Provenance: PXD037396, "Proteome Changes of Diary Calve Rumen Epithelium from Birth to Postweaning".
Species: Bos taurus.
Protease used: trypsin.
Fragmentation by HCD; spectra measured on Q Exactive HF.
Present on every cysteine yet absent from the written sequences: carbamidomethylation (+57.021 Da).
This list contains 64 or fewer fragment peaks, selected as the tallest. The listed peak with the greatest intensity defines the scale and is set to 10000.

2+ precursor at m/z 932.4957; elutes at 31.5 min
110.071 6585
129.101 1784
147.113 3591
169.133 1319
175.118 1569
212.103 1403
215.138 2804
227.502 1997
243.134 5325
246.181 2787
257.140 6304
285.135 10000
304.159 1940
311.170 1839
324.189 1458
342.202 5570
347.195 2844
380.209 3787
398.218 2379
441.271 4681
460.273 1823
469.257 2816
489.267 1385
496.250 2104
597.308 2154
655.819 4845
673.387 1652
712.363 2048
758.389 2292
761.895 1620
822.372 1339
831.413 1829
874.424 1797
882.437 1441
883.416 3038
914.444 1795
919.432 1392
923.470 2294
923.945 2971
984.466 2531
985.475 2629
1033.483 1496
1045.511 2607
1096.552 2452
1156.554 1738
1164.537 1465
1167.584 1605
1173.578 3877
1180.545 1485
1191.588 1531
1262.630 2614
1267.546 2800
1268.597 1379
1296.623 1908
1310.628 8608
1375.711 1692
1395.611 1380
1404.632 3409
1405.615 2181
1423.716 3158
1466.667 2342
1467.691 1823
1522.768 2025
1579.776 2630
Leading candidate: EIVVIHQDQEALNEVK [confident]
Modifications: none
Calculated monoisotopic mass: 1862.9738 Da
Explained intensity: 43%
Bonds covered: 11 of 15
Source protein: Isoleucine--tRNA ligase, cytoplasmic (IARS1, A0AAA9TK25)
Protein positions: 865-880
Protein's organism: Bos taurus
Precursor neutral mass: 1862.977 Da
Order not shown by the fragments: E1-I2, D8-E10, N13-E14
Marked peaks:
y1 147.113
y2 246.181
y4 489.267
y6 673.387
y9 1045.511
y10 1173.578
y11 1310.628
y11²⁺ 655.819
y12 1423.716
y12²⁺ 712.363
y13 1522.768
y13²⁺ 761.895
b2 243.134
b3 342.202
b4 441.271
b10 1191.588
b11 1262.630
b12 1375.711
y1-H2O 129.101
y10-NH3 1156.554
b3-H2O 324.189
a2 215.138
H immonium 110.071